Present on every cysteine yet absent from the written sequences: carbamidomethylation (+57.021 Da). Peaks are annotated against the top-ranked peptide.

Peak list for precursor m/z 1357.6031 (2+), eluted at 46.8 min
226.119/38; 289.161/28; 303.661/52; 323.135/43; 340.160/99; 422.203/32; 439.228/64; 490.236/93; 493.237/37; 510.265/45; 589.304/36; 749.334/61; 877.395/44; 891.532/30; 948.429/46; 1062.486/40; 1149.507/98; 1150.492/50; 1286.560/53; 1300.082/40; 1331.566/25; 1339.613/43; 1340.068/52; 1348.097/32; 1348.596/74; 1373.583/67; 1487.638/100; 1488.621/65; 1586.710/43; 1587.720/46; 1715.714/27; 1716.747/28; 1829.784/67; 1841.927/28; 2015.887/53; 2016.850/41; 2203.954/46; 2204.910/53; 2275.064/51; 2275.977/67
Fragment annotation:
289.161,y2+ +NR
490.236,y4+ +SN
589.304,y5+ +V
749.334,y6+ +C
877.395,y7+ +Q
948.429,y8+ +A
1062.486,y9+ +N
1149.507,y10+ +S
1286.560,y11+ +H
1373.583,y12+ +S
1487.638,y13+ +N
1586.710,y14+ +V
1829.784,y16+ +NE
2015.887,y17+ +W
2203.954,y19+ +ST
1300.082,y23++
340.160,b3+ +NPQ
439.228,b4+ +V
510.265,b5+ +A
323.135,b3-NH3+
422.203,b4-NH3+
493.237,b5-NH3+
1348.097,precursor-H2O++
1348.596,precursor-NH3++
226.119,internal-PQ
1587.720,y14+ iso1
Shortlist:
  NPQVASTWNEVNSHSNAQCVSNNR with an M+1 precursor, probability 70%
  NPQVASTWNEVN[+0.9840]SHSNAQCVSNNR, probability 5%
Deamidation and a 13C precursor both add about 1 Da.

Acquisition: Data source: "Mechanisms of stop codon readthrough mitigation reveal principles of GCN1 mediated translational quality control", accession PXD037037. The study covers Caenorhabditis elegans and Homo sapiens. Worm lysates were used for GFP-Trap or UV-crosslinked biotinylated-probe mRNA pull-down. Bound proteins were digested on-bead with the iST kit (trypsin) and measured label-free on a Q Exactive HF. The enzyme used for digestion was trypsin. Instrument used: Q Exactive HF. Fragmentation used: HCD.